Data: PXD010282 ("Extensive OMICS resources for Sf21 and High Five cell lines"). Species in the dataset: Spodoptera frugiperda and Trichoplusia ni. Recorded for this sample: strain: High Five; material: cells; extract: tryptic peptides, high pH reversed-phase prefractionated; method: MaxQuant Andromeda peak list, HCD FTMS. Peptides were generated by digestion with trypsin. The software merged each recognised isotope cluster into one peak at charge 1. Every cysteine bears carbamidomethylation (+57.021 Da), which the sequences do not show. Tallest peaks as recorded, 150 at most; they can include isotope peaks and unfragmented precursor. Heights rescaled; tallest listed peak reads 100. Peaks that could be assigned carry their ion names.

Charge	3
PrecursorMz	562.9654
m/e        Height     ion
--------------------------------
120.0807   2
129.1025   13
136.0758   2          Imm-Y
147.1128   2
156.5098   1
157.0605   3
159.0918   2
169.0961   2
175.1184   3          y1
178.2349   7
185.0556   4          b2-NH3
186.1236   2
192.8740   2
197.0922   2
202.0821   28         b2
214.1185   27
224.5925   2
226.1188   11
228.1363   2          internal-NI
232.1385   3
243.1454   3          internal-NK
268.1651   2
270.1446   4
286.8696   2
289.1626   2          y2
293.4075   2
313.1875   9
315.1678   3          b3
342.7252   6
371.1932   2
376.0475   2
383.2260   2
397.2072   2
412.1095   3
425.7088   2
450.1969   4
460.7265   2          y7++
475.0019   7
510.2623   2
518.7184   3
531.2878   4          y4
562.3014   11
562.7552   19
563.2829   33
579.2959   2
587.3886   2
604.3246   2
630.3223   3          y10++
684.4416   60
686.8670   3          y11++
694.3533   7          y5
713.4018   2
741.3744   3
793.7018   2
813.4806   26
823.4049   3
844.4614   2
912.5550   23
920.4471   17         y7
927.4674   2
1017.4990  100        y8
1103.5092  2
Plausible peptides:
#1 SNILNKPPEYLENR | 99%
PTMs: none
Elemental formula: C74H119N21O24
Calculated monoisotopic mass: 1685.8737 Da
Backbone bonds with an ion: 9 of 13
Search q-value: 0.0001
Protein match: Cap-specific mRNA (nucleoside-2'-O-)-methyltransferase 1 (LOC113498702, A0A7E5W1W8)
Position in protein: 651-664
Observed mass: 1685.874 Da
Residues the ladder does not order: S1-N2, N5-K6, P8-E9, L11-E12